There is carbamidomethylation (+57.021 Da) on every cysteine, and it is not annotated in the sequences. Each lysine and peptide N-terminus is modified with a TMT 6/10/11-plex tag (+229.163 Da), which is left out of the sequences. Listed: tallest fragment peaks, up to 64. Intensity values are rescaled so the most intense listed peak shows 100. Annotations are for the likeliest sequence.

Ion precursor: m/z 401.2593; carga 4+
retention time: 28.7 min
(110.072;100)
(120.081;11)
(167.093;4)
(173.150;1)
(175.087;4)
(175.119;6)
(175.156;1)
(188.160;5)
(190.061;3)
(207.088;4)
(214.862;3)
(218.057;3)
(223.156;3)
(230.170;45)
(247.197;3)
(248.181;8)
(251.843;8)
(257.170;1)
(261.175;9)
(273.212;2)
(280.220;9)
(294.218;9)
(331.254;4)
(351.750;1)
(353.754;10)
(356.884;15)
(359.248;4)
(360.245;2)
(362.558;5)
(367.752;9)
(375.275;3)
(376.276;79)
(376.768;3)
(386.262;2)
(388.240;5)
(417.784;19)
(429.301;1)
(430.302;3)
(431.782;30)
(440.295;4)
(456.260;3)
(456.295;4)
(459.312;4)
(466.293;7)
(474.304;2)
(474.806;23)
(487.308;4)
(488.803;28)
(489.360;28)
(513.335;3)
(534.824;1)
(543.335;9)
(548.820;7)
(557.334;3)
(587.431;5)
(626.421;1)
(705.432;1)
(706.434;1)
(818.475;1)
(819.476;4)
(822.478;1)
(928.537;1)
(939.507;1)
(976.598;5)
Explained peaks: immonium H = 110.072 | immonium F = 120.081 | intact tag = 230.170 | b1^2+ = 294.218 | y1-NH3 = 359.248 | b2^2+ = 367.752 | y1 = 376.276 | b3^2+ = 431.782 | b4^2+ = 488.803 | y2 = 489.360 | b5-NH3^2+ = 548.820 | b5^2+ = 557.334 | b1 = 587.431 | y3 = 626.421 | b4 = 976.598
Rank 1: KFQNHIK
How sure: 99%
Formula: C66[13C]12H127N16[15N]3O16
Calculated monoisotopic mass: 1601.0022 Da
Precursor error: +3.7 ppm
Share of listed intensity explained: 62%
Precursor neutral mass: 1601.008 Da
Stretches of unproven order: none

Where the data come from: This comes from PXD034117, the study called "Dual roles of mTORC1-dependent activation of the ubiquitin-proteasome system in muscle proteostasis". This sample is of Mus musculus origin. For digestion, trypsin was used. Mass spectrometer: Q Exactive HF.